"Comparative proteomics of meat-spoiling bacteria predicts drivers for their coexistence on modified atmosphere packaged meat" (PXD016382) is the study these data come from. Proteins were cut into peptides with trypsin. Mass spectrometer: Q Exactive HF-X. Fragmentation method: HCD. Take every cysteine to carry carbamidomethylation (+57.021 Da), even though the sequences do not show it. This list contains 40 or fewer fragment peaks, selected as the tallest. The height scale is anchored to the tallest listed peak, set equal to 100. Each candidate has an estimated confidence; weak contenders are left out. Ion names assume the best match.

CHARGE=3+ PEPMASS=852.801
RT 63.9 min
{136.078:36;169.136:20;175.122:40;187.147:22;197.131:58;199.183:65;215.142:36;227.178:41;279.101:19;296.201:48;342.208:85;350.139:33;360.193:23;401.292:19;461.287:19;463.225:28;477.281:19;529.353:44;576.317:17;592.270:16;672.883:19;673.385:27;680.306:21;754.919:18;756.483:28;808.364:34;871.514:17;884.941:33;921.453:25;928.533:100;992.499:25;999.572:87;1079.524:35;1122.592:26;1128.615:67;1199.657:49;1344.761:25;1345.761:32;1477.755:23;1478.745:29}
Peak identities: 175.122 (y_1), 680.306 (y_5), 808.364 (y_6), 921.453 (y_7), 992.499 (y_8), 1079.524 (y_9), 884.941 (y_16^2), 215.142 (b_2), 461.287 (b_4), 197.131 (b_2-H2O), 296.201 (b_3-H2O), 187.147 (a_2)
Potential peptides:
1. LTVFIITPHADAVVSAIQENFDR, probability 90%
Formula: C116H182N30O35; Calculated monoisotopic mass: 2555.3384 Da; Intensity explained: 28%; Bond coverage: 9 of 22; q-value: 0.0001; Order not fixed by the main ion series: L1-T2, V3-F4, I5-T7, P8-V14, E19-D22
Another precursor seems to contribute: LLDYAEAGDNIGALLR, 2+, precursor 852.46. Ions: 227.178 (b_2), 342.208 (b_3), 401.292 (y_3), 529.353 (y_5), 756.483 (y_7), 871.514 (y_8), 928.533 (y_9), 999.572 (y_10), 1128.615 (y_11), 1199.657 (y_12), 1477.755 (y_14)